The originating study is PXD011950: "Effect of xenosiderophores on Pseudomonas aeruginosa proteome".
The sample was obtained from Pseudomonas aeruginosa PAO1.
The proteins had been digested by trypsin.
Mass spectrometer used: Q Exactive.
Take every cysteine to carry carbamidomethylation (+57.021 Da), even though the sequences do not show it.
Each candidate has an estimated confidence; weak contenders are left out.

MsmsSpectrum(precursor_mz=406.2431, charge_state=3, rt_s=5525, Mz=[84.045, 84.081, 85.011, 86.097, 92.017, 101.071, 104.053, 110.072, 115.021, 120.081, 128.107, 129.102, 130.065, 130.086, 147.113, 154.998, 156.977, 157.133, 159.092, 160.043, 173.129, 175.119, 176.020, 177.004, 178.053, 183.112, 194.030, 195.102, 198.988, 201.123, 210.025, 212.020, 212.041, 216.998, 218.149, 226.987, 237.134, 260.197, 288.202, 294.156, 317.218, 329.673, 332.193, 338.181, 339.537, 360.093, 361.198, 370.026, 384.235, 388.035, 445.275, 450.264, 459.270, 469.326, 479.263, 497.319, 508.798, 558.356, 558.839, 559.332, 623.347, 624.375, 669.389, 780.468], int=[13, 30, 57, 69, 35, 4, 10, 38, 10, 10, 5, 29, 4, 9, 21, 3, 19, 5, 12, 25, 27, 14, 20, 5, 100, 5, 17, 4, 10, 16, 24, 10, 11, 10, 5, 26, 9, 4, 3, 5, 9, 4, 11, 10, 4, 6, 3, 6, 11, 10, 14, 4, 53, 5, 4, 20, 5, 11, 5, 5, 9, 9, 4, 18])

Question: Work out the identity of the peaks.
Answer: {"y1 +K": 147.113, "y2 +L": 260.197, "y3 +G": 317.218, "y6 +GLH": 624.375, "y8 +GV": 780.468, "y9++ +H": 459.270, "y10++ +V": 508.798, "y10+++": 339.537, "y11++ +T": 559.332, "b2 +VT": 201.123, "b10++": 479.263, "y1-H2O": 129.102, "y1-NH3": 130.086, "b2-H2O": 183.112, "a2": 173.129, "VHG internal": 294.156, "TVH internal": 338.181, "imm K-NH3": 84.081, "imm L/I": 86.097, "imm H": 110.072}

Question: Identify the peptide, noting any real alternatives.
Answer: VTVHGVGLHGLK
Posterior probability: 0.99